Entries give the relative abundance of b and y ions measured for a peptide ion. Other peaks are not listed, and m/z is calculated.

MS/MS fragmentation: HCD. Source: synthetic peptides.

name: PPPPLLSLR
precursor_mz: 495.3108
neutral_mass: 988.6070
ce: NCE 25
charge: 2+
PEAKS
(446.784,999) y8²⁺
(398.258,929) y7²⁺
(795.509,450) y7
(195.113,140) b2
(698.456,100) y6
(892.561,100) y8
(349.732,60) y6²⁺
(175.119,20) y1

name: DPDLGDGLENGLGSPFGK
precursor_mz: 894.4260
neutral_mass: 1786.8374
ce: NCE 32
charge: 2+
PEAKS
(328.114,999) b3
(448.255,539) y4
(1347.654,350) y14
(592.309,300) y6
(213.087,250) b2
(876.457,190) y9
(1005.500,190) y10
(1175.605,190) y12
(441.198,180) b4
(498.219,170) b5
(762.414,150) y8
(204.134,140) y2
(535.287,110) y5
(613.246,100) b6
(1290.632,90) y13
(670.268,80) b7
(783.352,80) b8
(351.203,60) y3
(705.393,50) y7
(1118.584,50) y11
(912.395,40) b9
(1460.738,40) y15
(836.912,30) y17²⁺
(147.113,20) y1
(730.873,20) y15²⁺
(1026.438,20) b10
(1083.459,20) b11
(1196.543,20) b12

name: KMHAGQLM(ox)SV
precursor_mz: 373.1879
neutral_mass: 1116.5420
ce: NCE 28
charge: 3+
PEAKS
(383.705,999) b7²⁺
(327.163,480) b6²⁺
(653.319,390) b6
(205.118,380) y2
(118.086,330) y1
(766.403,290) b7
(457.223,200) b8²⁺
(397.202,140) b3
(263.134,60) b5²⁺
(468.239,60) b4
(199.104,30) b3²⁺
(500.739,30) b9²⁺
(260.143,20) b2
(234.623,10) b4²⁺

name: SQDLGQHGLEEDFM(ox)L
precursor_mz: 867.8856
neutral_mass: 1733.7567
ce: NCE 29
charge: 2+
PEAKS
(279.137,999) y2
(1309.566,769) b12
(331.125,579) b3
(655.286,579) b12²⁺
(1456.634,519) b13
(216.098,400) b2
(1065.496,320) b10
(1194.539,280) b11
(936.453,270) b9
(426.206,220) y3
(766.348,200) b7
(1291.562,200) y11
(728.821,180) b13²⁺
(823.369,140) b8
(646.285,100) y11²⁺
(1519.673,100) y13
(444.209,90) b4
(802.338,80) b14²⁺
(533.252,60) b10²⁺
(597.773,50) b11²⁺
(629.289,50) b6
(1106.482,50) y9
(501.230,40) b5
(1404.646,40) y12
(541.233,30) y4
(670.275,30) y5
(132.102,20) y1
(799.318,20) y6
(824.370,20) y14²⁺
(1603.669,20) b14
(969.423,10) y8

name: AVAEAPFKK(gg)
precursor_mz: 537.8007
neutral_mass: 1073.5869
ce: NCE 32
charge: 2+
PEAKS
(633.372,999) y4
(904.489,549) y7
(704.409,470) y5
(171.113,450) b2
(389.251,240) y2
(833.452,180) y6
(242.150,170) b3
(261.156,110) y1
(371.193,110) b4
(536.319,90) y3
(317.190,70) y4²⁺
(352.708,40) y5²⁺
(814.446,40) b8
(442.230,20) b5

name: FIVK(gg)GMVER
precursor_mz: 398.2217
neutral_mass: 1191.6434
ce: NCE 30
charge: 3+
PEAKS
(591.292,999) y5
(403.230,320) y3
(175.119,210) y1
(261.160,210) b2
(417.219,180) y6²⁺
(304.162,160) y2
(833.430,160) y6
(466.753,150) y7²⁺
(534.270,130) y4
(932.498,20) y7

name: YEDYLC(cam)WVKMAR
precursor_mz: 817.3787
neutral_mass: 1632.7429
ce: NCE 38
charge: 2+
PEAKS
(950.470,999) y7
(408.140,919) b3
(790.439,539) y6
(1063.554,470) y8
(293.113,440) b2
(505.292,390) y4
(604.360,360) y5
(1341.644,300) y10
(175.119,270) y1
(377.197,230) y3
(1226.617,220) y9
(246.156,140) y2
(475.739,110) y7²⁺
(1470.687,70) y11
(532.281,50) y8²⁺
(571.203,50) b4
(671.326,40) y10²⁺
(613.812,30) y9²⁺
(395.723,20) y6²⁺
(684.288,20) b5
(735.847,10) y11²⁺

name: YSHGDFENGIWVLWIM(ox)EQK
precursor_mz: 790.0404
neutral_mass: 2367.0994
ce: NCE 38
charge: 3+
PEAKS
(1007.385,999) b9
(1120.469,729) b10
(551.249,569) y4
(850.413,519) y6
(664.333,480) y5
(963.497,340) y7
(836.321,280) b7
(560.210,260) b5
(275.171,250) y2
(707.278,250) b6
(404.214,220) y3
(147.113,210) y1
(388.162,160) b3
(950.364,160) b8
(504.196,130) b9²⁺
(1306.549,130) b11
(653.778,100) b11²⁺
(1062.565,50) y8
(1405.617,50) b12
(445.183,30) b4

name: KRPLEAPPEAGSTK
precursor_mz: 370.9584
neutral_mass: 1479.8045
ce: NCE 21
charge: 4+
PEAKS
(348.214,999) b6²⁺
(396.740,969) b7²⁺
(463.251,679) y5
(509.788,490) b9²⁺
(445.266,460) b8²⁺
(392.214,450) y4
(592.294,130) y6
(232.129,80) y5²⁺
(335.193,80) y3
(695.420,80) b6
(248.160,70) y2
(340.194,70) b9³⁺
(147.113,60) y1
(689.346,40) y7
(196.611,20) y4²⁺
(264.829,20) b7³⁺
(312.695,20) b5²⁺
(382.256,20) b3
(624.383,20) b5
(792.473,20) b7
(345.177,10) y7²⁺
(545.306,10) b10²⁺

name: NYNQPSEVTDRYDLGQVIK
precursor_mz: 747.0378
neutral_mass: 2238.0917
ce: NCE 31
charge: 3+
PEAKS
(860.449,999) y15²⁺
(981.500,310) y17²⁺
(278.114,250) b2
(657.429,110) y6
(147.113,100) y1
(392.156,100) b3
(924.479,100) y16²⁺
(260.197,90) y2
(811.923,80) y14²⁺
(520.215,70) b4
(703.886,70) y12²⁺
(654.351,60) y11²⁺
(1091.621,50) y9
(359.265,20) y3
(546.314,20) y9²⁺
(1307.695,20) y11

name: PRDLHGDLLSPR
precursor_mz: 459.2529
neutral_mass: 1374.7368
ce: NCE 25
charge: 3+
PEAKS
(396.193,999) b7²⁺
(757.420,642) y7
(452.735,500) b8²⁺
(472.288,500) y4
(310.169,428) b5²⁺
(359.204,357) y3
(369.188,357) b3
(504.285,357) y9²⁺
(585.372,285) y5
(338.680,214) b6²⁺
(482.272,214) b4
(700.399,214) y6
(447.743,143) y8²⁺
(509.277,143) b9²⁺